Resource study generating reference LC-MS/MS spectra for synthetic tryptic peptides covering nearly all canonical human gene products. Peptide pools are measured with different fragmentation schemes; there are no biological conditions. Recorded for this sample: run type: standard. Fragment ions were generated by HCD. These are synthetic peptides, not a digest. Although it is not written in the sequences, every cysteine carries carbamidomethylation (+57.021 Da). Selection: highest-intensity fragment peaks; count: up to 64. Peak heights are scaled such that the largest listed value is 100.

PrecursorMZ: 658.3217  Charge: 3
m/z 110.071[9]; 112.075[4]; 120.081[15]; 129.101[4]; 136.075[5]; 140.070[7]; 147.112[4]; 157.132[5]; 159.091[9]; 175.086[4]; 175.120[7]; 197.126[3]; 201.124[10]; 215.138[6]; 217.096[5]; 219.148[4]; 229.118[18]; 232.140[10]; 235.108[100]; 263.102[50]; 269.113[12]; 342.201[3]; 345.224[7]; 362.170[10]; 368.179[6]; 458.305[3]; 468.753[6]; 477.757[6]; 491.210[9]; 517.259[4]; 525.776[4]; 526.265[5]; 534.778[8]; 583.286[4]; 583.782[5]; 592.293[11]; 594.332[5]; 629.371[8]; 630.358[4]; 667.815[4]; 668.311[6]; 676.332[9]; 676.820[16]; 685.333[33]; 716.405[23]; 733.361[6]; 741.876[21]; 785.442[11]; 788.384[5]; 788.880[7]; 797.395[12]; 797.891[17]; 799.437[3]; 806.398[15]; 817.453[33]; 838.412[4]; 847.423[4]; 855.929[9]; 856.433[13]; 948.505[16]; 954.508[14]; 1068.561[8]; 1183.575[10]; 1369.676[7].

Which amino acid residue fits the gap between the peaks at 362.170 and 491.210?
The observed gap, 129.040, agrees with the residue mass of glutamate (E), 129.043.

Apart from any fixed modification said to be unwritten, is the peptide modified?
No, none to report.

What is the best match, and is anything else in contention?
{"DFVEIWDNHTSGNILGR": 0.99}

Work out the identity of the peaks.
  110.071 imm H
  120.081 imm F
  159.091 imm W
  175.120 y1
  201.124 internal VE-CO
  229.118 internal VE
  232.140 y2
  235.108 a2
  263.102 b2
  342.201 internal VEI
  345.224 y3
  362.170 b3
  458.305 y4
  468.753 y9-H2O++
  477.757 y9++
  491.210 b4
  525.776 y10-H2O++
  526.265 y10-NH3++
  534.778 y10++
  583.286 y11-H2O++
  583.782 y11-NH3++
  592.293 y11++
  629.371 y6
  676.332 y12-H2O++
  676.820 y12-NH3++
  685.333 y12++
  716.405 y7
  733.361 y13-NH3++
  741.876 y13++
  797.395 y14-H2O++
  797.891 y14-NH3++
  799.437 y8-H2O
  806.398 y14++
  817.453 y8
  847.423 y15-NH3++
  855.929 y15++
  856.433 y15++ iso1
  954.508 y9
  1068.561 y10
  1183.575 y11
  1369.676 y12

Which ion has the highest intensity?
Ion: a2. m/z: 235.108. Corresponds to the first 2 residues (DF), charge 1+, minus CO.

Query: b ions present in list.
b2, b3 and b4.